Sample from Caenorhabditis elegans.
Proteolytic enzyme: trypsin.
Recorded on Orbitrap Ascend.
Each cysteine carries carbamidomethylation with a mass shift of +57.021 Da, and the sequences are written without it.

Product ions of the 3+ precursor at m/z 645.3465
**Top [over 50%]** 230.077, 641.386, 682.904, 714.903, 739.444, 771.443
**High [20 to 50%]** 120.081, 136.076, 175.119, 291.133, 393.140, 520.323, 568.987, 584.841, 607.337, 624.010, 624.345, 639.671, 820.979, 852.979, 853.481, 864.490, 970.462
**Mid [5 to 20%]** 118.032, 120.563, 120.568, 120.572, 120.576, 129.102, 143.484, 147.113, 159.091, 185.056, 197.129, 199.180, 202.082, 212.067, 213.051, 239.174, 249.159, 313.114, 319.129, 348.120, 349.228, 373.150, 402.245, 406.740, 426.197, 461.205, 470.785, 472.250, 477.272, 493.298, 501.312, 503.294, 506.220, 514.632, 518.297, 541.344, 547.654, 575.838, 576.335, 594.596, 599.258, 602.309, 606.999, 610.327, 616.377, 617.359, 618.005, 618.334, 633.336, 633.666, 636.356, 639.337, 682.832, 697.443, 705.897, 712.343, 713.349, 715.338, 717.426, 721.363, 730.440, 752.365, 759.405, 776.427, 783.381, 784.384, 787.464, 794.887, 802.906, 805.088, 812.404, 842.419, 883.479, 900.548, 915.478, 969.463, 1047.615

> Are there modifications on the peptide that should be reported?
Yes, namely oxidation on M5.

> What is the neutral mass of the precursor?
Taking the proton mass 1.00728 off the m/z and then multiplying by 3 gives 1933.018 Da.

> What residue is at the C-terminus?
Arginine, R.

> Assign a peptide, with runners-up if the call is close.
DNYLM(+15.99)LEVKDRPVIGR
Match confidence: very strong, 99%

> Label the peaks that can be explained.
y1 = 175.119 | y5 = 541.344 | y6 = 697.443 | y6++ = 349.228 | y7++ = 406.740 | y8++ = 470.785 | y9++ = 520.323 | y10++ = 584.841 | y11++ = 641.386 | y12++ = 714.903 | y13++ = 771.443 | y13+++ = 514.632 | y14++ = 852.979 | y14+++ = 568.987 | y15+++ = 606.999 | b2 = 230.077 | b3 = 393.140 | b4 = 506.220 | y10-H2O++ = 575.838 | y10-NH3++ = 576.335 | y12-CH4SO++ = 682.904 | y12-H2O++ = 705.897 | y13-CH4SO++ = 739.444 | y14-CH4SO++ = 820.979 | b2-H2O = 212.067 | b2-NH3 = 213.051 | a2 = 202.082 | precursor-CH4SO+++ = 624.010 | precursor-H2O+++ = 639.337 | precursor-NH3+++ = 639.671 | Imm-Y = 136.076 | y15+++ iso1 = 607.337 | precursor-CH4SO+++ iso1 = 624.345 | y14++ iso1 = 853.481